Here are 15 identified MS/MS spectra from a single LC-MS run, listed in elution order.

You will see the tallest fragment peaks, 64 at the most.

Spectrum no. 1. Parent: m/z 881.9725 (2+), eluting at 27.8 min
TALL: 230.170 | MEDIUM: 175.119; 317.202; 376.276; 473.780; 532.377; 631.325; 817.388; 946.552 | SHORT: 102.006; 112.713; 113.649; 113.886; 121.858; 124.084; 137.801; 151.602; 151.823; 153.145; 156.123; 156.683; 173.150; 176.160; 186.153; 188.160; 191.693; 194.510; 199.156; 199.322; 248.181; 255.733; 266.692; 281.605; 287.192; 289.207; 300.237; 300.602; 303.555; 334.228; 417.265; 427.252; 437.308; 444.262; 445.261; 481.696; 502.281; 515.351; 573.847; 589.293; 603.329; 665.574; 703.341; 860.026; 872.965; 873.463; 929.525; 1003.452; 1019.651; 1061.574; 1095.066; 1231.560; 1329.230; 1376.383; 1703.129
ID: [TMT6plex]-SQGEADGEIDRK[TMT6plex]
Conf.: confident
Calculated mass: 1761.9263 Da | From protein: 40S ribosomal protein S21 (EMIHUDRAFT_76734, R1BPS5) | Residues whose order the peaks leave open: G7-E8, I9-D10
Assigned peaks: cleaved tag 230.170, y2 532.377, y6 946.552, y1 376.276, b6 817.388, b4 631.325, b1 317.202, y6++ 473.780, b2 445.261, a1 289.207, a4 603.329, prec-NH3++ 873.463, y2-NH3 515.351, prec-H2O++ 872.965, b8 1003.452, b10 1231.560, b3 502.281, y6-NH3 929.525, a2 417.265, b2-H2O 427.252, y7 1061.574

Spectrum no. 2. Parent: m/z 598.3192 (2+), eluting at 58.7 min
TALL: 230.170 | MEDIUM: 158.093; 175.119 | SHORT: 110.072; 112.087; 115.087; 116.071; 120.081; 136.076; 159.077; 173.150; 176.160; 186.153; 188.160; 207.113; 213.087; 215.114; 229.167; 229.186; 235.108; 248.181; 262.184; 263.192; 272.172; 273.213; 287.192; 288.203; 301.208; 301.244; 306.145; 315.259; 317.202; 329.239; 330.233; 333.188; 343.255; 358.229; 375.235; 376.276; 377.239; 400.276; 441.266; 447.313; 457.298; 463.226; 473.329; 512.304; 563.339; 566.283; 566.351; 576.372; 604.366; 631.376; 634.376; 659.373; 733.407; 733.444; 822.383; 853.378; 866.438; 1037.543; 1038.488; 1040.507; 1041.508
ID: [TMT6plex]-INFESGSGR
Conf.: confident
Calculated mass: 1194.6196 Da | Residues whose order the peaks leave open: S5-G8
Assigned peaks: cleaved tag 230.170, y1 175.119, y1-NH3 158.093, b1 343.255, a1 315.259, b2 457.298, y5 463.226, immonium F 120.081, immonium R-NH3 112.087, b3 604.366, a3 576.372, b4 733.407, y2-NH3 215.114, y8 853.378
Likely co-fragmented peptide: [TMT6plex]-VAYAVESAR (2+), giving y3 333.188, b2 400.276, b3 563.339, b4 634.376, b5 733.444, y8 866.438

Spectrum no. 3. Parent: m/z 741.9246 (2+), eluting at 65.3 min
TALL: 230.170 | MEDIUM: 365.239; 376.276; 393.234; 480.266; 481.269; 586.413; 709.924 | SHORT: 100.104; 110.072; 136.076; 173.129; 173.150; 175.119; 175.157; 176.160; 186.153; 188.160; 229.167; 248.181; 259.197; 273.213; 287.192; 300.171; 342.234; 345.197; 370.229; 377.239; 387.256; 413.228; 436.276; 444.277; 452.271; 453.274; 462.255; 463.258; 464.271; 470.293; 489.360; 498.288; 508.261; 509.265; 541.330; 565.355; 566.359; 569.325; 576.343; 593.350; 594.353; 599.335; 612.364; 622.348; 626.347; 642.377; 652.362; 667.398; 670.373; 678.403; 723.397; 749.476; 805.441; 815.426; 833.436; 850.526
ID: [TMT6plex]-GM[Oxidation]QATYPIK[TMT6plex]
Conf.: confident
Calculated mass: 1481.8318 Da | From protein: Translocon Sec61/SecY plug domain-containing protein (EMIHUDRAFT_457349, R1CUC6) | Residues whose order the peaks leave open: M2-A4
Assigned peaks: cleaved tag 230.170, y3 586.413, y1 376.276, prec-CH4SO++ 709.924, b5-CH4SO 670.373, b4-CH4SO 569.325, b1 287.192, b3-CH4SO 498.288, b2-CH4SO 370.229, b6-CH4SO 833.436, y4 749.476, immonium Y 136.076, a1 259.197, y2 489.360, y5 850.526

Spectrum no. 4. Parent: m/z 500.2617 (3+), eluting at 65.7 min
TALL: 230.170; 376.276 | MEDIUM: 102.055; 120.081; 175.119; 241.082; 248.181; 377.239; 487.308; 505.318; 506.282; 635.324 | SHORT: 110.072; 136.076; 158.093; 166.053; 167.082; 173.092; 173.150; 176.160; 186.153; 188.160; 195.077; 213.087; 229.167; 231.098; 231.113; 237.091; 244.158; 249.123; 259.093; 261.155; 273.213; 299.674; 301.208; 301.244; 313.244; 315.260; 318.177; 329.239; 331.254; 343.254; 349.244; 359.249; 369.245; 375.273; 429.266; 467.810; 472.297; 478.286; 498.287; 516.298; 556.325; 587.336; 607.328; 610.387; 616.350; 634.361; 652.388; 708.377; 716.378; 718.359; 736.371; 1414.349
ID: [TMT6plex]-FEETEEEK[TMT6plex]
Conf.: confident
Calculated mass: 1497.7604 Da | Residues whose order the peaks leave open: none
Assigned peaks: y1 376.276, cleaved tag 230.170, immonium F 120.081, immonium E 102.055, y2 505.318, b2 506.282, EE-H2O internal 241.082, b1 377.239, b3 635.324, y2-H2O 487.308, ET-H2O internal 213.087, y3 634.361, y2-H2O++ 244.158, b4-H2O 718.359, a1 349.244, a2 478.286, a3 607.328, y3-H2O 616.350, y1-NH3 359.249, ET internal 231.098, EE internal 259.093, b4 736.371, a4 708.377

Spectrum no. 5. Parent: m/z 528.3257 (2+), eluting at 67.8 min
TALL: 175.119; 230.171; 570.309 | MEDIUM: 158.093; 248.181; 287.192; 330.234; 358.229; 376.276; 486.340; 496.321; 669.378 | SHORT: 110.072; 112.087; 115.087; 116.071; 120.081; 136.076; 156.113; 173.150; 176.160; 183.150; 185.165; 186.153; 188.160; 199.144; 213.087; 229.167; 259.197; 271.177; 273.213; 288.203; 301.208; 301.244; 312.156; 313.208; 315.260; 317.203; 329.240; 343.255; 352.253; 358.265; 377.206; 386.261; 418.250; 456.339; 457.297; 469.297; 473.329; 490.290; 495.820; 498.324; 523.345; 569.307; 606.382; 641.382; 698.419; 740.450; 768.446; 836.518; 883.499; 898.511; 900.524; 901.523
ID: [TMT6plex]-GAPDVVLR
Conf.: confident
Calculated mass: 1054.6338 Da | Residues whose order the peaks leave open: P3-D4
Assigned peaks: cleaved tag 230.171, y1 175.119, b4 570.309, y4 486.340, b5 669.378, b2 358.229, b1 287.192, a2 330.234, y1-NH3 158.093, y2-NH3 271.177, b6 768.446, PDV internal 312.156, a1 259.197, immonium R-NH3 112.087, y6 698.419, y2 288.203, a5 641.382, a6 740.450

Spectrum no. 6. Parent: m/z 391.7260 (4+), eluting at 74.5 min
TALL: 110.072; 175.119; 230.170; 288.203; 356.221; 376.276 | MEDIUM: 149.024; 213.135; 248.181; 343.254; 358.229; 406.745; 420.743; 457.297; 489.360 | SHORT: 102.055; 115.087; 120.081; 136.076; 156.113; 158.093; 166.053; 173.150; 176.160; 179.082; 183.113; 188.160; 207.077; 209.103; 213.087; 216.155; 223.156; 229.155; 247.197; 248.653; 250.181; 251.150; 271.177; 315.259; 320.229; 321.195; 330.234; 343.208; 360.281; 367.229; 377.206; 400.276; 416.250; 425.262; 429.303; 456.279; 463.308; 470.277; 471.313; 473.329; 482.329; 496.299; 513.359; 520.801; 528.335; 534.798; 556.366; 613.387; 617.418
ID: [TMT6plex]-LRPDEVEAHLR
Conf.: confident
Calculated mass: 1562.8732 Da | Residues whose order the peaks leave open: P3-D4
Assigned peaks: cleaved tag 230.170, b4++ 356.221, immonium H 110.072, y1 175.119, y2 288.203, b5++ 420.743, y3++ 213.135, b1 343.254, y3 425.262, b7++ 534.798, y1-NH3 158.093, immonium E 102.055, y4 496.299, b2-NH3 482.329, a1 315.259, b6++ 470.277, y2-NH3 271.177, b2++ 250.181, y4++ 248.653

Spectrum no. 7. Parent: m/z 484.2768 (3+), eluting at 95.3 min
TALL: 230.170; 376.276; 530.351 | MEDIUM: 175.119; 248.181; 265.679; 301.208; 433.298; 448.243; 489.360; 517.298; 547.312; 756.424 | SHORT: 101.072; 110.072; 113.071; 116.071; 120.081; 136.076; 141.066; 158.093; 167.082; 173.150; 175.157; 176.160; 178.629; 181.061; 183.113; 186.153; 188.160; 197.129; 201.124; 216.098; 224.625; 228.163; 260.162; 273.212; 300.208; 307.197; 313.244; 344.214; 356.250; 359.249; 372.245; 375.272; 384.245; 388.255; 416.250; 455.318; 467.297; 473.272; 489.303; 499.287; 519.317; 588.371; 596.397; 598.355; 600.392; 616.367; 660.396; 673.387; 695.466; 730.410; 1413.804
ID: [TMT6plex]-WTVGTM[Oxidation]PGK[TMT6plex]
Conf.: confident
Calculated mass: 1449.8056 Da | Residues whose order the peaks leave open: T5-M6
Assigned peaks: y1 376.276, cleaved tag 230.170, y3 530.351, y2 433.298, b2 517.298, y3++ 265.679, b5-H2O 756.424, b1 416.250, b3 616.367, b4 673.387, b2-H2O 499.287, y1-NH3 359.249, b3-H2O 598.355, a1 388.255, a3 588.371, a2 489.303, TV internal 201.124, TV-H2O internal 183.113

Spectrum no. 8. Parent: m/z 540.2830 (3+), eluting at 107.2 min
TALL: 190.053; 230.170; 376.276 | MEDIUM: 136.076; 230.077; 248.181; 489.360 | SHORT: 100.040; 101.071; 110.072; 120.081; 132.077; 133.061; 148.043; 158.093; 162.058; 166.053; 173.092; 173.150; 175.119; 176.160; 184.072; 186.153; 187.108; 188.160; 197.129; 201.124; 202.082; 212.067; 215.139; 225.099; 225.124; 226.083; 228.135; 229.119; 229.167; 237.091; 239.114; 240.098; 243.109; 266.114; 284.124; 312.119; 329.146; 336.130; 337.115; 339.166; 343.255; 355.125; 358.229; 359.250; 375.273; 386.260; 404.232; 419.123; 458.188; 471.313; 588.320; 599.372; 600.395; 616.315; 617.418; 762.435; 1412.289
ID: [Acetyl]-M[Oxidation]NDVEINQQIK[TMT6plex]
Conf.: confident
Calculated mass: 1617.8235 Da | Residues whose order the peaks leave open: N2-D3, V4-Q8
Assigned peaks: y1 376.276, b1 190.053, cleaved tag 230.170, y2 489.360, NDV internal 329.146, b3 419.123, a1 162.058, b2-CH4SO 240.098, y3-NH3 600.395, y3 617.418, immonium Q 101.071, b3-CH4SO 355.125, NDVE internal 458.188, y1-NH3 359.250

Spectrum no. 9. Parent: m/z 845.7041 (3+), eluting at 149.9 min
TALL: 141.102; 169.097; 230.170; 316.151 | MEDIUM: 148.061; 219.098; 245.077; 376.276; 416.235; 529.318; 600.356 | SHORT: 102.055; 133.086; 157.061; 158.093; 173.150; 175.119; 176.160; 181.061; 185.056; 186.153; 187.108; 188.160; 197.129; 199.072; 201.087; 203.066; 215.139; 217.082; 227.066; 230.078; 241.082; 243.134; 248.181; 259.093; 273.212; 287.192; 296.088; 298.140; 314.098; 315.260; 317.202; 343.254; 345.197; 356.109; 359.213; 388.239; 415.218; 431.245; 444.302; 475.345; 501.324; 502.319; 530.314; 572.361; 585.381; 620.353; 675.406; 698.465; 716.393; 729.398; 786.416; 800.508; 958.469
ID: [TMT6plex]-GELAEGGDSDEELEDESEVPAE
Conf.: confident
Calculated mass: 2534.0871 Da | From protein: Uncharacterized protein (EMIHUDRAFT_450844, R1E249) | Residues whose order the peaks leave open: G7-D8, S9-E18
Assigned peaks: y3 316.151, cleaved tag 230.170, y2 219.098, y1 148.061, b4 600.356, b2 416.235, b3 529.318, b5 729.398, immonium E 102.055, y3-H2O 298.140, y4 415.218, y2-H2O 201.087, b8 958.469, a2 388.239, a3 501.324, b1 287.192, b6 786.416, GGD internal 230.078, a4 572.361

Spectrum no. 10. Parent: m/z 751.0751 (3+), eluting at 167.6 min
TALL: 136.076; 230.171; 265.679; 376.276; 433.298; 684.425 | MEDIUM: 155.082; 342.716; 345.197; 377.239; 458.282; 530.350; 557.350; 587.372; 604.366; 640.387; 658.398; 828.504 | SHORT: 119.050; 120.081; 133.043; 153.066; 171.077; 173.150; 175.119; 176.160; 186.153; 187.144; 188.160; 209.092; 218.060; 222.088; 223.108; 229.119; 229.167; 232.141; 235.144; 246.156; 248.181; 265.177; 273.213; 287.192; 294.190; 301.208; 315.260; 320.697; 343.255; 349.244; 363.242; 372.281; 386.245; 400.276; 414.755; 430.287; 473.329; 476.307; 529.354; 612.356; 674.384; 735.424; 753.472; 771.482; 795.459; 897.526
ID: [TMT6plex]-DLVTLGC[Carbamidomethyl]TSYVEPGPGK[TMT6plex]
Conf.: confident
Calculated mass: 2250.1972 Da | Residues whose order the peaks leave open: C7-E12
Assigned peaks: cleaved tag 230.171, y3++ 265.679, y2 433.298, y5 684.425, immonium Y 136.076, y1 376.276, y4 587.372, y3 530.350, b4 658.398, b3 557.350, b4-H2O 640.387, PG internal 155.082, y5++ 342.716, b2 458.282, b6 828.504, b1 345.197, y4++ 294.190, b5 771.482, b5-H2O 753.472, immonium C(cam) 133.043, y6-H2O 795.459, GC[Carbamidomethyl] internal 218.060, a2 430.287, VE internal 229.119, a3 529.354

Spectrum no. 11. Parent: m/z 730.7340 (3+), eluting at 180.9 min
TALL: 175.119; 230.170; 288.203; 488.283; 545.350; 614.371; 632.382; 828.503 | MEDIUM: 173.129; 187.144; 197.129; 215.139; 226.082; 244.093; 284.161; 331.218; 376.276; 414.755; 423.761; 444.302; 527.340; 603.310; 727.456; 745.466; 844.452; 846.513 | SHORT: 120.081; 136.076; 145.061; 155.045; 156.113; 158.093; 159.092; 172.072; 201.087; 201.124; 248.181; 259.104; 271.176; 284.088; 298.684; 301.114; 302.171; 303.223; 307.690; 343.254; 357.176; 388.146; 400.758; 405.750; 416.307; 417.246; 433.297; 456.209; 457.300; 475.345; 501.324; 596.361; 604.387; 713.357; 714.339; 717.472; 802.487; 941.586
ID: [TMT6plex]-TLTSLTISGNEIQDAELR
Conf.: confident
Calculated mass: 2189.1742 Da | From protein: Uncharacterized protein (EHUX00137_LOCUS42486, R1C5H6) | Residues whose order the peaks leave open: I7-E11, I12-Q13
Assigned peaks: b4 632.382, y2 288.203, b6-H2O 828.503, b4-H2O 614.371, y1 175.119, cleaved tag 230.170, b3 545.350, y4 488.283, b2 444.302, b5 745.466, b6 846.513, b1 331.218, y5 603.310, NE-H2O internal 226.082, y7 844.452, LTS-H2O internal 284.161, b5-H2O 727.456, LT-H2O internal 197.129, b3-H2O 527.340, LT-CO internal 187.144, NE internal 244.093, LT internal 215.139, SL-CO internal 173.129, a5 717.472, y1-NH3 158.093, y3 417.246, y2-NH3 271.176, GN internal 172.072, y6-NH3 714.339, SGNE internal 388.146, SL internal 201.124, GNE internal 301.114, SGN internal 259.104, y6-H2O 713.357, a4 604.387, b7-H2O 941.586, SG internal 145.061, AE internal 201.087, a2 416.307, NEI internal 357.176, LTS internal 302.171, a1 303.223

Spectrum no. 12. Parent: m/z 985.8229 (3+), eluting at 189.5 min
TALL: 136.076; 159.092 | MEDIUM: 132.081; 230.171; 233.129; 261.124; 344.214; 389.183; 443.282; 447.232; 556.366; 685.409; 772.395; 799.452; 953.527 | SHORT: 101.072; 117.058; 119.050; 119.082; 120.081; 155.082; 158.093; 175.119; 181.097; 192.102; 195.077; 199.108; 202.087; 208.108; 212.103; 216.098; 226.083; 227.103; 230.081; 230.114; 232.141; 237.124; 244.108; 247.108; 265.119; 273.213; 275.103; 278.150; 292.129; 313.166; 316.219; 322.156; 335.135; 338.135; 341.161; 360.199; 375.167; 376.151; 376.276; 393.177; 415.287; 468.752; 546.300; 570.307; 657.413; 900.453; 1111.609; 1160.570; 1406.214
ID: [TMT6plex]-NVLENPGWYTQYTPYQPEVSQGR
Conf.: confident
Calculated mass: 2954.4402 Da | From protein: Glycine cleavage system P protein (EHUX00137_LOCUS7302, A0A7S3W3A5) | Residues whose order the peaks leave open: P6-G7, W8-T13, P14-Y15, P17-E18
Assigned peaks: immonium W 159.092, immonium Y 136.076, b5 799.452, b7 953.527, y7 772.395, b2 443.282, PY-CO internal 233.129, b4 685.409, cleaved tag 230.171, y4 447.232, b3 556.366, b1 344.214, PY internal 261.124, PYQ internal 389.183, y5 546.300, a2 415.287, TQ internal 230.114, y2 232.141, PGW internal 341.161, PG internal 155.082, PE internal 227.103, y1 175.119, YT internal 265.119, YT-H2O internal 247.108, YT-CO internal 237.124, QY internal 292.129, y10 1160.570, YTQ internal 393.177, TP internal 199.108, immonium Q 101.072, a1 316.219, NP internal 212.103, a4 657.413, SQ internal 216.098, y1-NH3 158.093, TP-H2O internal 181.097, y3 360.199, YTQ-H2O internal 375.167, GW internal 244.108, y8 900.453

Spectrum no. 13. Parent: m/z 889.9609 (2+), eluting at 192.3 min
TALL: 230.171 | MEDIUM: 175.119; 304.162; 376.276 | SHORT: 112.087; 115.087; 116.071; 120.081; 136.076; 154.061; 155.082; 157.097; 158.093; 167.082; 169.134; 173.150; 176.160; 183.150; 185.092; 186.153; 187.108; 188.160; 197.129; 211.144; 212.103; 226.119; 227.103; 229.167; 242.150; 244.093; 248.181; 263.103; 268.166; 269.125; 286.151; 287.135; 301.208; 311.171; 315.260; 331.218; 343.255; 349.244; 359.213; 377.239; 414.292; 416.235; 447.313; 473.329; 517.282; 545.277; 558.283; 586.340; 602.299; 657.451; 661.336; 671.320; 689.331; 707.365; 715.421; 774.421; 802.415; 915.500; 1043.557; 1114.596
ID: [TMT6plex]-EGEGSLIQAVFDER
Conf.: confident
Calculated mass: 1777.9049 Da | Residues whose order the peaks leave open: V10-D12
Assigned peaks: cleaved tag 230.171, y2 304.162, y1 175.119, b1 359.213, immonium F 120.081, b6 802.415, a1 331.218, b5 689.331, y1-NH3 158.093, b7 915.500, b3 545.277, y2-NH3 287.135, a5 661.336, y2-H2O 286.151, b8 1043.557, b2 416.235, a3 517.282, b5-H2O 671.320, b4 602.299, a6 774.421, immonium R-NH3 112.087, b9 1114.596, GEG internal 244.093

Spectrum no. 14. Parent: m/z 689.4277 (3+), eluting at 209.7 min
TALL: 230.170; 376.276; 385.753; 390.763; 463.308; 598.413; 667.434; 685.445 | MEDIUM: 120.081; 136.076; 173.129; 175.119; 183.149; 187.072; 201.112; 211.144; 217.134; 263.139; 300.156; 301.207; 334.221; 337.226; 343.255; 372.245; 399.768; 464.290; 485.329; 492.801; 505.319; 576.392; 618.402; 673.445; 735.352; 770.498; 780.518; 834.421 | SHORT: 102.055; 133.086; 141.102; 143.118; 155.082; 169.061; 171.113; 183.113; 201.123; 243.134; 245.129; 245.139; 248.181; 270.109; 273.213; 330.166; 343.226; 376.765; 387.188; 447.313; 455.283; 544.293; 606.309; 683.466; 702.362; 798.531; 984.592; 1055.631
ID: [TMT6plex]-AALLSIEGAVAAPPLSK[TMT6plex]
Conf.: confident
Calculated mass: 2065.2553 Da | Residues whose order the peaks leave open: E7-G8, V10-A12
Assigned peaks: cleaved tag 230.170, y1 376.276, y2 463.308, b5-H2O 667.434, b5 685.445, y5++ 385.753, b4 598.413, y5 770.498, PL-CO internal 183.149, b3 485.329, y4 673.445, y3 576.392, y4++ 337.226, b2 372.245, LS-CO internal 173.129, b1 301.207, IEG internal 300.156, PL internal 211.144, EG internal 187.072, b6-H2O 780.518, IE internal 243.134, LS internal 201.123, b8 984.592, b6 798.531, AV internal 171.113, immonium E 102.055, b9 1055.631, SIE internal 330.166, EG-H2O internal 169.061, LS-H2O internal 183.113, AV-CO internal 143.118, a1 273.213, SIEG internal 387.188

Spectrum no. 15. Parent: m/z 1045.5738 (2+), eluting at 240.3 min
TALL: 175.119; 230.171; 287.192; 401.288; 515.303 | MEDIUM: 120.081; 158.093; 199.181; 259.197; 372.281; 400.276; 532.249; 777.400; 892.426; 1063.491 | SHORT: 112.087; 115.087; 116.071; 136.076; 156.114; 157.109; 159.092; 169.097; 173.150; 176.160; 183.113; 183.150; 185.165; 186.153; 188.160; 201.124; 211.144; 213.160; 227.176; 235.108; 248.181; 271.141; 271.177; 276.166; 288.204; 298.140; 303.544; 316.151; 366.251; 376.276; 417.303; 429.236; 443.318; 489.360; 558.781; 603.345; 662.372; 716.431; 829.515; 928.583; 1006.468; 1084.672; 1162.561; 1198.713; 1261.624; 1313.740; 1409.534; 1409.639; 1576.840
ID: [TMT6plex]-GIDFDDNGVVLISDLLR
Conf.: confident
Calculated mass: 2089.1258 Da | Residues whose order the peaks leave open: S13-D14
Assigned peaks: b3 515.303, cleaved tag 230.171, b1 287.192, y1 175.119, y3 401.288, a2 372.281, b2 400.276, b6 892.426, LI-CO internal 199.181, a1 259.197, b8 1063.491, immonium F 120.081, y1-NH3 158.093, b5 777.400, y2-NH3 271.177, y11 1198.713, ISD internal 316.151, b9 1162.561, b4 662.372, LI internal 227.176, NGV internal 271.141, y5 603.345, LISD internal 429.236, IS internal 201.124, ISD-H2O internal 298.140, VL-CO internal 185.165, y2 288.204, y10 1084.672, y7 829.515, y6 716.431, IS-H2O internal 183.113, immonium R-NH3 112.087, b7 1006.468, y1-H2O 157.109, b10 1261.624, y12 1313.740, VL internal 213.160, y8 928.583

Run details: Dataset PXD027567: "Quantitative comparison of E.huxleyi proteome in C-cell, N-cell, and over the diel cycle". This sample is of Emiliania huxleyi origin. Proteins were digested with trypsin. MS2 spectra: HCD, acquired on Q Exactive HF.